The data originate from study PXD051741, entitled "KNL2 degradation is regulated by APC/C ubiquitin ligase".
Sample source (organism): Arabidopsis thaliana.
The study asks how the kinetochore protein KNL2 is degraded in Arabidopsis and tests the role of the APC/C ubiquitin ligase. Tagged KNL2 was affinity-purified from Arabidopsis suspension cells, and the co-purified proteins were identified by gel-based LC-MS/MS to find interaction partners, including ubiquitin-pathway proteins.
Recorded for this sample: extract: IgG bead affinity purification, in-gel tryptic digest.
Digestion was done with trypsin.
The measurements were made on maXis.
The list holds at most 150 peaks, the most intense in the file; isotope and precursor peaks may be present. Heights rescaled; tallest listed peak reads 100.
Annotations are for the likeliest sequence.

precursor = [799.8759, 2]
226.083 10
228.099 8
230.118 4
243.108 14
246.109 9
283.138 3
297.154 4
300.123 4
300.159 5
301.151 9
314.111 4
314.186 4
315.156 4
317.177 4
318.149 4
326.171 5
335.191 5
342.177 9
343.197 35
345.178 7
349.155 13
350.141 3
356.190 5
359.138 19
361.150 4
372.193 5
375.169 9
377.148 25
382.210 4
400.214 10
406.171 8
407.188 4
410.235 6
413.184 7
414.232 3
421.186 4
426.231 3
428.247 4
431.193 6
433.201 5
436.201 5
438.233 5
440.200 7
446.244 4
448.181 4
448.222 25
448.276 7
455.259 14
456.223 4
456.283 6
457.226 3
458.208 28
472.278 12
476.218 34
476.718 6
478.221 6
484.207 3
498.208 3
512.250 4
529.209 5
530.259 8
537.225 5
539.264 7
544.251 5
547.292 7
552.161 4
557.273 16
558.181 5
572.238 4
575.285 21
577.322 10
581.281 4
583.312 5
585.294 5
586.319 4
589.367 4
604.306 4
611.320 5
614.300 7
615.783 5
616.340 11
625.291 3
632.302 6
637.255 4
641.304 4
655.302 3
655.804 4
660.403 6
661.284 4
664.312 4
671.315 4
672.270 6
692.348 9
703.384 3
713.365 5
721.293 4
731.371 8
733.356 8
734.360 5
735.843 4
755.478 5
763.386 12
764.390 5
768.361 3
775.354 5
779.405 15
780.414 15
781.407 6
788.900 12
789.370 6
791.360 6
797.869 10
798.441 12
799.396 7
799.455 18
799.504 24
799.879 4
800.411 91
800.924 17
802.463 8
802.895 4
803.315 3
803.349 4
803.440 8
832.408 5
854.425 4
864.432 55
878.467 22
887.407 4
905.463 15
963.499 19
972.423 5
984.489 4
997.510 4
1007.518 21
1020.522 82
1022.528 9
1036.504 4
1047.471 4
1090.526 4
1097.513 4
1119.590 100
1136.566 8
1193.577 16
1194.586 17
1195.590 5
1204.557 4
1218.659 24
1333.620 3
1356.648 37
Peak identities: 616.340 [y(5)+], 779.405 [y(6)+ +Y], 878.467 [y(7)+ +V], 1007.518 [y(8)+ +E], 1136.566 [y(9)+ +E], 1193.577 [y(10)+ +G], 1356.648 [y(11)+ +Y], 243.108 [b(2)+ +NQ], 406.171 [b(3)+ +Y], 226.083 [b(2)-NH3+], 803.315 [b(7)-NH3+], 791.360 [prec-NH3++], 799.879 [prec++], 780.414 [y(6)+ M+1], 1194.586 [y(10)+ M+1], 1195.590 [y(10)+ M+2]
Sequence: NQYGEEVYNEVVR - 0.90
Elemental formula: C69H103N19O25
Bonds covered: 7 of 12
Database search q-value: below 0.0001
Observed mass: 1597.737 Da
Order taken from the database: N1-Q2, N9-R13